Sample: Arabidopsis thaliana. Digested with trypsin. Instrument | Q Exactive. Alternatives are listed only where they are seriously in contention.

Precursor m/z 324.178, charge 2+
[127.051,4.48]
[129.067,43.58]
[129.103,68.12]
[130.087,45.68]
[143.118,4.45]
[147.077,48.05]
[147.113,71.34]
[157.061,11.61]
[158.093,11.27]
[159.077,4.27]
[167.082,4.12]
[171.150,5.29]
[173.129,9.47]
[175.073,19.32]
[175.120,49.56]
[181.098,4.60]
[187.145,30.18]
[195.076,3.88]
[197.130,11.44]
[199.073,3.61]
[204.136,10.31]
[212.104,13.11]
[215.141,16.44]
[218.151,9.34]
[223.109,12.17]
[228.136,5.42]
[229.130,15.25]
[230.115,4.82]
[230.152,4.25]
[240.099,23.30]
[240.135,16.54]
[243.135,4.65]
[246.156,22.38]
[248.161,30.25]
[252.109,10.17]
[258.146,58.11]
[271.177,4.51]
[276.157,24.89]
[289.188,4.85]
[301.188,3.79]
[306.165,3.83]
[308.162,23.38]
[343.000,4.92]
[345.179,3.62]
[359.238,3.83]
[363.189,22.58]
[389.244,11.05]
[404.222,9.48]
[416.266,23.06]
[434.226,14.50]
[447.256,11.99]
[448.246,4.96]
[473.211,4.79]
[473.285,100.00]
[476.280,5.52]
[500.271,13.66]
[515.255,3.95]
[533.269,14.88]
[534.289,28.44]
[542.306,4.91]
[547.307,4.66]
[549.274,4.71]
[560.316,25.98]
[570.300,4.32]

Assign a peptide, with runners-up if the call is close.
1) SSGGIAR: 0.99

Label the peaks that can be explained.
  175.120 y1
  246.156 y2
  359.238 y3
  416.266 y4
  473.285 y5
  560.316 y6
  175.073 b2
  158.093 y1-NH3
  229.130 y2-NH3
  542.306 y6-H2O
  157.061 b2-H2O
  147.077 a2
  228.136 internal GGI

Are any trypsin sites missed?
Missed cleavages: none.

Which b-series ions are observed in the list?
b2.

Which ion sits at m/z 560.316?
m/z 560.316, ion y6, the last 6 residues (SGGIAR), charge 1+.